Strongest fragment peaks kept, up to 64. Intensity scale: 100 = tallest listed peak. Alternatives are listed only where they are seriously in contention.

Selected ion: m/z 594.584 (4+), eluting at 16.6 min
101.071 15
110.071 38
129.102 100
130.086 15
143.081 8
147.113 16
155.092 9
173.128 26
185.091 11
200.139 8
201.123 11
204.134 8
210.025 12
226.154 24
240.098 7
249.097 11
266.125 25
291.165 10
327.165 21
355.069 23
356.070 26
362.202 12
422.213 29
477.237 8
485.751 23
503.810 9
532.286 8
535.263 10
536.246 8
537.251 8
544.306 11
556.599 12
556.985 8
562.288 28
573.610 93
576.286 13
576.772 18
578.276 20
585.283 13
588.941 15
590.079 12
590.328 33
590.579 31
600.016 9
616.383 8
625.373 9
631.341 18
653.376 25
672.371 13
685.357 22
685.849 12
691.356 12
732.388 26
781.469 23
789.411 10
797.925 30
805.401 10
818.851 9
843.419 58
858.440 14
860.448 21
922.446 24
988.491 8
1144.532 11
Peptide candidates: {"SPRIQAKPKPKPNQNLSEASGK": 0.99}
Mods: none | Explained intensity: 38% | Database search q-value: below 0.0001 | Source protein: Synaptopodin (SYNPO, Q8N3V7) | Organism: Homo sapiens
Annotated peaks: y1-H2O = 129.102, p-NH3++++ = 590.328, p-NH3++++ M+1 = 590.579, y15++ = 797.925, b6 = 653.376, b7 = 781.469, y13++ = 685.357, y6 = 578.276, y1 = 147.113, imm Q = 101.071, y1-NH3 = 130.086, y7 = 691.356, y4 = 362.202, p-H2O++++ = 590.079, b2 = 185.091, y8 = 805.401, y3 = 291.165, y15-NH3++ = 789.411, b9++ = 503.810, b16+++ = 600.016, a6 = 625.373, y2 = 204.134, y15+++ = 532.286, b11++ = 616.383

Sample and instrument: The sample material stems from Homo sapiens. Experimental condition: material: brain; extract: sarkosyl-insoluble fraction; clinical group: Parkinson's disease; method: label-free LC-MS/MS, Q Exactive Plus. Digest: trypsin. Dissociation method: HCD.